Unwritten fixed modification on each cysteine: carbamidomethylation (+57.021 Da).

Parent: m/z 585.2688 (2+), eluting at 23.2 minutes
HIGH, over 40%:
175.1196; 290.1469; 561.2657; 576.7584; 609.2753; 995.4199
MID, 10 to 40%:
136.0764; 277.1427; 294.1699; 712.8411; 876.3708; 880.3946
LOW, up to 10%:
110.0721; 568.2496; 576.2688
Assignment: HRAEDAAEDR
Reliability: 90%
Modified residues: none | Chemical formula: C45H72N18O19 | Precursor mass error: +0.8 ppm | Cleavages seen: 4 of 9 | Source protein: ATP-dependent protease ATPase subunit HslU (hslU, Q88D27) | Residues: 120-129 | Protein's organism: Pseudomonas putida | Observed mass: 1168.523 Da | Residues the ladder does not order: H1-R2, A3-D5, A6-E8
Peak labels: y(1) 175.12, y(2) 290.15, y(5) 561.27, y(8) 876.37, b(2) 294.17, b(5) 609.28, b(8) 880.39, b(9) 995.42, b(2)-NH3 277.14, p-H2O^2 576.27, p-NH3^2 576.76, Imm-H 110.07

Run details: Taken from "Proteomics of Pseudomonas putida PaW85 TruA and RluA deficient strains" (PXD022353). The sample derives from Pseudomonas putida KT2440. Conditions of this sample: strain: PaW85 (KT2440 isogenic); material: whole cells; genotype: wild type; medium: M9 glucose + casamino acids; time: mid-log phase. Protease used: trypsin. The peptides were measured on LTQ Orbitrap XL.